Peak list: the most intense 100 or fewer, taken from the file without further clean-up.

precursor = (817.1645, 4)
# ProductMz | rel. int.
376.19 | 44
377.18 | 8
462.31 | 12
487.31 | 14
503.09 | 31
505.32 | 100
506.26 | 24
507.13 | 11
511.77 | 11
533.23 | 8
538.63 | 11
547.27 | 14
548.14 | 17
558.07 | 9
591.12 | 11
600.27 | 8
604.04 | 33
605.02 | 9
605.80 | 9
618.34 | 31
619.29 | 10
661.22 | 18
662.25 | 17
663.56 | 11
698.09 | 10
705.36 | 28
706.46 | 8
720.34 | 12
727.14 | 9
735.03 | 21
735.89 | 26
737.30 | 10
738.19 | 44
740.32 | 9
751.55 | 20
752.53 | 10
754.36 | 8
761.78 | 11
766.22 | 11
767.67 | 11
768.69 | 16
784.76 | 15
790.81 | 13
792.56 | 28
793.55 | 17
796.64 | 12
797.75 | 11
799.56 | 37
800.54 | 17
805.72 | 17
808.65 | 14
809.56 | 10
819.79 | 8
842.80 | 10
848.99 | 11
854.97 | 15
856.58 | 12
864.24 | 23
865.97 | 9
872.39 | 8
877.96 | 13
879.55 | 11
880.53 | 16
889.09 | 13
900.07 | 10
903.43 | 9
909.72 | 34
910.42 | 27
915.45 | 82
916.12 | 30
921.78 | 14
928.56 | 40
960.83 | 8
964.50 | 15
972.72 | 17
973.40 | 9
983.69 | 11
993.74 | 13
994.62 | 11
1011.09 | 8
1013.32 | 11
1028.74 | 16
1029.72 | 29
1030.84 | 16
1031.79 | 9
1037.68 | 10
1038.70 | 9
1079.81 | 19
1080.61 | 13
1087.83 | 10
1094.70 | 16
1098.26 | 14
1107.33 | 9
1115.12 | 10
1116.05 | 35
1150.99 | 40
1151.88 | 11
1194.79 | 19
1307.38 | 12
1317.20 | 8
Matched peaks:
ion	m/z
y(2)	505.32
y(1)	376.19
b(18)^2	1150.99
b(11)^2	799.56
b(8)^2	604.04
y(3)	618.34
y(5)	792.56
y(4)	705.36
y(2) 13C	506.26
b(10)^2	735.03
y(5) 13C	793.55
b(7)^2	547.27
b(2) or y(2)-H2O	487.31
b(5)^2	462.31
b(6)^2	511.77
y(6)	879.55
y(3) 13C	619.29
b(17)^2	1115.12
y(1) 13C	377.18
Interpretation: EK[TMT6plex]LC[Carbamidomethyl]YVALDFEQEMATAASSSSLEK[TMT6plex]
Confidence in the match: 0.99
Elemental formula: C136[13C]8H231N31[15N]2O48S2
Error: -0.3 ppm
Matched intensity: 29%
Cleavages seen: 14 of 24
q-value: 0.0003
Order taken from the database: E1-Y5, D9-F10, Q12-A17

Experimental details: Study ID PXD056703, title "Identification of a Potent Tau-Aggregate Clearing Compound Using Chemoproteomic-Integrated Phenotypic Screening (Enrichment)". The sample originates from Homo sapiens. Sample details: strain: SH-SY5Y; material: cell lysate; extract: streptavidin enrichment of probe-labelled proteins. Protein cleavage by trypsin. Mass spectrometer: Orbitrap Fusion Lumos. Fragmentation method: CID. Fragment masses are of low resolution, good to about 0.5 m/z.